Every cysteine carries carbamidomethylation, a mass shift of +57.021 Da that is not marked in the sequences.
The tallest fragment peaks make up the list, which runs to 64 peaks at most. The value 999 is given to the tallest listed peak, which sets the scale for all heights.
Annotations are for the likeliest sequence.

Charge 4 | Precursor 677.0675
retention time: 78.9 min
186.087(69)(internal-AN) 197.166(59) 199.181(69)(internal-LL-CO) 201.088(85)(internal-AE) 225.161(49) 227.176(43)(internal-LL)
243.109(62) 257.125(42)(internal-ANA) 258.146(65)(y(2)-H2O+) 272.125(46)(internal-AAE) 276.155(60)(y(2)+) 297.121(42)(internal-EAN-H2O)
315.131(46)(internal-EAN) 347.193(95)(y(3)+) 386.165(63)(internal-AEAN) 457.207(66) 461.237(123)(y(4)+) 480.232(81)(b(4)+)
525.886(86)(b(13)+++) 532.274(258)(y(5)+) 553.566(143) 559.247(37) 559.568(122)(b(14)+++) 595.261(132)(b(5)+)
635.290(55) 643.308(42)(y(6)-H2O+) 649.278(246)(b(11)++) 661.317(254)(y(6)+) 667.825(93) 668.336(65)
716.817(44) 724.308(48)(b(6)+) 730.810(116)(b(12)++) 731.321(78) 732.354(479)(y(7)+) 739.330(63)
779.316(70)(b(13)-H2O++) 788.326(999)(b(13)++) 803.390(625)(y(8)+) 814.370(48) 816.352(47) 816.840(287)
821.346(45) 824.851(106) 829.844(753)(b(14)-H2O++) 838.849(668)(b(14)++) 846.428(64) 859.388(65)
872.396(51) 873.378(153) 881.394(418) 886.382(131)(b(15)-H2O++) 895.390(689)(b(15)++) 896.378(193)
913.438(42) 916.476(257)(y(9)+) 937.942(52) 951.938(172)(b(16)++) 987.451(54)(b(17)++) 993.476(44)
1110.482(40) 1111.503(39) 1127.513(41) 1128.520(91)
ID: HRADDENRSSEYDTLLAAEANAEK [99%]
Intensity explained: 73% | Backbone bonds with an ion: 15 of 23 | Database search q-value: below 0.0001 | Protein: Staphylococcal nuclease domain-containing protein 1 (tsn-1, Q19328) | Neutral mass: 2704.241 Da

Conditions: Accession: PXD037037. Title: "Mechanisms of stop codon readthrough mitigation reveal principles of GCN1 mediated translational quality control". Species listed for the study: Caenorhabditis elegans and Homo sapiens. Enzyme used for proteolysis: trypsin. Data were collected with HCD fragmentation on Q Exactive HF.